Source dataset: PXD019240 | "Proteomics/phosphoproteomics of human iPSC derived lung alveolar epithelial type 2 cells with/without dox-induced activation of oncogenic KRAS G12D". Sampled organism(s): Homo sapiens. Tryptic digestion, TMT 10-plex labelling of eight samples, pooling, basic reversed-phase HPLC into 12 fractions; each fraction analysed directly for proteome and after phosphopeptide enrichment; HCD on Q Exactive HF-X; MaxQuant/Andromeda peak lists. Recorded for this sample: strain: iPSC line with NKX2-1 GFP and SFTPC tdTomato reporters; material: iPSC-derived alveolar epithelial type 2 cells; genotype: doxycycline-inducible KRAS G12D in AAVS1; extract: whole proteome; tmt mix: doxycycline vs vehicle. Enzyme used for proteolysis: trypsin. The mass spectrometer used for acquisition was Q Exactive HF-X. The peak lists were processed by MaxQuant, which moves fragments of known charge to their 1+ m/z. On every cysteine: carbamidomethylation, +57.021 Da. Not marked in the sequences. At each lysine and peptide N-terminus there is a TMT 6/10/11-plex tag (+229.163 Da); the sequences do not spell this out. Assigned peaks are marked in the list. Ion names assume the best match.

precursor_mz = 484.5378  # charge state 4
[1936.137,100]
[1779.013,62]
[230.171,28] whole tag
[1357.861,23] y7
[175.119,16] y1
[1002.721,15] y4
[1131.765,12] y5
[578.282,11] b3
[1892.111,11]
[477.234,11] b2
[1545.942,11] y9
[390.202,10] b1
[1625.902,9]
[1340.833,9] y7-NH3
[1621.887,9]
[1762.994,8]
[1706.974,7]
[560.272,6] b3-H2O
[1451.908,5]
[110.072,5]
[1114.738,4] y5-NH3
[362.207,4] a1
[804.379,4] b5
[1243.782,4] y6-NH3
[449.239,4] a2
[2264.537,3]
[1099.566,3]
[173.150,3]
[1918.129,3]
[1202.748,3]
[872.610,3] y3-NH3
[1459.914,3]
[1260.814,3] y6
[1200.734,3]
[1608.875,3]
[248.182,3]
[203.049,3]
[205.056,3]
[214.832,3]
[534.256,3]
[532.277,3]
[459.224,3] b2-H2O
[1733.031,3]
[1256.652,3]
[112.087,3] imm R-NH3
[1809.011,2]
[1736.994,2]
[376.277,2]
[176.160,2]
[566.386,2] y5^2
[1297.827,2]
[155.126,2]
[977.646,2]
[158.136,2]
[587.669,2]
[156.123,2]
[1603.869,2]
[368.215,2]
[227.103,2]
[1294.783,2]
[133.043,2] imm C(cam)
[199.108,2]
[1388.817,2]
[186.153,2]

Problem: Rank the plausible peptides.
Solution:
#1 CSTPEEIKKR (0.99)